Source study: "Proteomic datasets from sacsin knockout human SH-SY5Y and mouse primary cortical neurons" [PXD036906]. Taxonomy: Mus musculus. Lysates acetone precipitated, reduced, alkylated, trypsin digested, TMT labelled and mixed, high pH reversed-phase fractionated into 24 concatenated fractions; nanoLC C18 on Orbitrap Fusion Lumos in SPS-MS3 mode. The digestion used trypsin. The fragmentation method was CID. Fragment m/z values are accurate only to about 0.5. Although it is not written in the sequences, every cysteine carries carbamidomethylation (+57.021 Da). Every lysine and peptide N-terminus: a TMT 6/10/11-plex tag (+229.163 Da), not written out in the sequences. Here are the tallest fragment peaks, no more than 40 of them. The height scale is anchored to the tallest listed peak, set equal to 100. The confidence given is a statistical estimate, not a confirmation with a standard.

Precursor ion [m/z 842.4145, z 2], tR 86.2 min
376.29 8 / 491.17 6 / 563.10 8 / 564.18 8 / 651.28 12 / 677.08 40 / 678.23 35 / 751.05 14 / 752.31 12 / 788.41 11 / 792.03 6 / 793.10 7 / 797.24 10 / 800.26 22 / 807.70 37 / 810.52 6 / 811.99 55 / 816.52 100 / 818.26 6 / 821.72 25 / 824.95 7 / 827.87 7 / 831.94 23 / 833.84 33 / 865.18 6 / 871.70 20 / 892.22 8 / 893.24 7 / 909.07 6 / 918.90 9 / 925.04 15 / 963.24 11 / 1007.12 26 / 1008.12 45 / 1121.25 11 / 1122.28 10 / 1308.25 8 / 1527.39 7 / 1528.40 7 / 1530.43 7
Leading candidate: FGESIEDLQTCR
Estimated confidence: 0.90
Formula: C68[13C]4H115N18[15N]O25S; Calculated monoisotopic mass: 1682.8137 Da; Error: +0.5 ppm; Intensity explained: 14%; Species: Mus musculus; Measured neutral mass: 1682.814 Da
Peak annotations: 563.10 (b3), 677.08 (y5), 792.03 (y6), 892.22 (b6), 1007.12 (b7), 1121.25 (y9)